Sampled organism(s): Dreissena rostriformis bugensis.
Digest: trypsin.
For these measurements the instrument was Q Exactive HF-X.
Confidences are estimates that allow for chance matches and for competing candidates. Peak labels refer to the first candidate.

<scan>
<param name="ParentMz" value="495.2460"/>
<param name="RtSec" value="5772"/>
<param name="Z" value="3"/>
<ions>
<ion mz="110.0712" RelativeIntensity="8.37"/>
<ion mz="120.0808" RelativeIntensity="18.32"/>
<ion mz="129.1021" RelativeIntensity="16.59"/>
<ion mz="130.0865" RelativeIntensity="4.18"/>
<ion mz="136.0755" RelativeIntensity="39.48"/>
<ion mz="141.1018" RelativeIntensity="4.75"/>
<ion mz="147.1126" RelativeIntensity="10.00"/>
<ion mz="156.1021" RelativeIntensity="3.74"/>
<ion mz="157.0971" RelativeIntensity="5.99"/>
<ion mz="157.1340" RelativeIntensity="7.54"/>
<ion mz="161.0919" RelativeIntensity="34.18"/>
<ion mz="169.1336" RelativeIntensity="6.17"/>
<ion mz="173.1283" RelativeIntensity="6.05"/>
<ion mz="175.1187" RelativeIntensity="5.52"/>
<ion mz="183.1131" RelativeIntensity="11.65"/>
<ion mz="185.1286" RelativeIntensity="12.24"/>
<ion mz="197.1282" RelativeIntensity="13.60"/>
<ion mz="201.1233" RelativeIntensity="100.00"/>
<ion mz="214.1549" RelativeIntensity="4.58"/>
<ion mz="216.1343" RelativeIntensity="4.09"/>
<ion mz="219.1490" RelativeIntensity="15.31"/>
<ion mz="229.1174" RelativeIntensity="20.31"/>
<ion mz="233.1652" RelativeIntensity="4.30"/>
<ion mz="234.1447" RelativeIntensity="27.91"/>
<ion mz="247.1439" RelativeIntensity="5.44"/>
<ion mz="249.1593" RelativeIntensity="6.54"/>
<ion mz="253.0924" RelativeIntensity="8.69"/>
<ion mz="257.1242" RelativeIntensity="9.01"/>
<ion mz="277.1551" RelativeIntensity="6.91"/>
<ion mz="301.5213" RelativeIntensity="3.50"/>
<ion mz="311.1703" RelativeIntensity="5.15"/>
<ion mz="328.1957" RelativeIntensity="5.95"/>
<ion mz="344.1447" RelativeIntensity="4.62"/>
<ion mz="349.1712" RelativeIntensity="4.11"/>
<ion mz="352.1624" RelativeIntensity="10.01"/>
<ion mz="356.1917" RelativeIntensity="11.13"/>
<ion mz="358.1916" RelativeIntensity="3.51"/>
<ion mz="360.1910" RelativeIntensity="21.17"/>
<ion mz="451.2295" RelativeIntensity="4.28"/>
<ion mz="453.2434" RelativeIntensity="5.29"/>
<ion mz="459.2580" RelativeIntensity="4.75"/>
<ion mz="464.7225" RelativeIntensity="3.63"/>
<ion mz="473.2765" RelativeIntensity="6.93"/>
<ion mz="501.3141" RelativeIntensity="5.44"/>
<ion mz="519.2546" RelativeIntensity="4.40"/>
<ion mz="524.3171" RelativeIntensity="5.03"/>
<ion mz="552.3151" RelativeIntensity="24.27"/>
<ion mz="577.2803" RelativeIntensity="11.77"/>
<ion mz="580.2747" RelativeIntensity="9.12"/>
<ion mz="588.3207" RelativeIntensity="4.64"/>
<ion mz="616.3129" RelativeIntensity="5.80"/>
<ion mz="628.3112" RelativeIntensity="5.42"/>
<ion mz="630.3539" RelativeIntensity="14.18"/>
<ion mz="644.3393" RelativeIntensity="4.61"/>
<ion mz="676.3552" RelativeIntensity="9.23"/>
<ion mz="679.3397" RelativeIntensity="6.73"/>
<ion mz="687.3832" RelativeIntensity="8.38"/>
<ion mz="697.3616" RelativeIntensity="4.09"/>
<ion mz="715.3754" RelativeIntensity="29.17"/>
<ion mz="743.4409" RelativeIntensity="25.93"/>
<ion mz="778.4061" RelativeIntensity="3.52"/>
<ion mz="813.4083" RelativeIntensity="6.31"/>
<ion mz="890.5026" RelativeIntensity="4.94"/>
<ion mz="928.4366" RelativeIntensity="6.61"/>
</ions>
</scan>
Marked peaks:
147.1126: y1
234.1447: y2
349.1712: y3
577.2803: y5
676.3552: y6
813.4083: y7
928.4366: y8
464.7225: y8²⁺
628.3112: y11²⁺
229.1174: b2
344.1447: b3
129.1021: y1-H2O
130.0865: y1-NH3
216.1343: y2-H2O
201.1233: a2
352.1624: internal VDH
451.2295: internal VDHV
110.0712: H immonium
Assignment: DLDLVDHVVEDSK 0.99
Elemental formula: C63H102N16O25
Monoisotopic mass: 1482.7202 Da
Precursor error: -2.7 ppm
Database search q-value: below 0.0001
Protein: Enoyl-CoA hydratase (DPMN_170293, A0A9D4DY32)
Protein positions: 174-186
Order not fixed by the main ion series: D1-L2, L4-V5, V9-E10